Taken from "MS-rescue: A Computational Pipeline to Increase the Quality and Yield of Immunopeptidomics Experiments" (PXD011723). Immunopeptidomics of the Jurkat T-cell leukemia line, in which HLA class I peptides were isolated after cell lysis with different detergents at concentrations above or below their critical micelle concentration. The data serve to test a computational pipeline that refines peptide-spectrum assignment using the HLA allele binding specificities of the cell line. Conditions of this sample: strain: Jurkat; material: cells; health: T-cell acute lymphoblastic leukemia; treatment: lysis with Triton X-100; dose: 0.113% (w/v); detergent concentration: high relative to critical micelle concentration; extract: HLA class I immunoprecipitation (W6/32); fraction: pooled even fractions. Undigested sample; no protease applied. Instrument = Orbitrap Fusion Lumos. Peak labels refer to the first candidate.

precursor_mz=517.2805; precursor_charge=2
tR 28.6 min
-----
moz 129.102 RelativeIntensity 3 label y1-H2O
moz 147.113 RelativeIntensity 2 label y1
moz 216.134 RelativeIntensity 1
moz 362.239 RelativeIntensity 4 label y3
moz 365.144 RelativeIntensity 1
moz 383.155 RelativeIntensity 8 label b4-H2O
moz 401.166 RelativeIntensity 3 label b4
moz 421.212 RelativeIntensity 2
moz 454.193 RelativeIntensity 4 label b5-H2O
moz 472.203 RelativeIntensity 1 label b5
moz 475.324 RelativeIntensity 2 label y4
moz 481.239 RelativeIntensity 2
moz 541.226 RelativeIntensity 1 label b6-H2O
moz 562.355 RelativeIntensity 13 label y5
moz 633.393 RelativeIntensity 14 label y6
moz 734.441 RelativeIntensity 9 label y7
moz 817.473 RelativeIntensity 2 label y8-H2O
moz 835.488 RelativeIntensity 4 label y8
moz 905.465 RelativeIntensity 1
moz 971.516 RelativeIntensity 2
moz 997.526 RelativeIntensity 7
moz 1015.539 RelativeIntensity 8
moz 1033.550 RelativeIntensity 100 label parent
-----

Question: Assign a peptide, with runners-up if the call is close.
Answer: [-17.0265]-QSTTASLSKK (high, 99%)

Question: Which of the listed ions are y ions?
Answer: y1, y3, y4, y5, y6, y7 and y8.

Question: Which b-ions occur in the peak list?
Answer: b4 and b5.

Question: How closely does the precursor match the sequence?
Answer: The m/z should be 517.2798 in theory, so the error is +1.3 ppm.

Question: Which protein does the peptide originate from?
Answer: Exopolyphosphatase PRUNE1 (PRUNE1, Q86TP1), residues 444 to 453.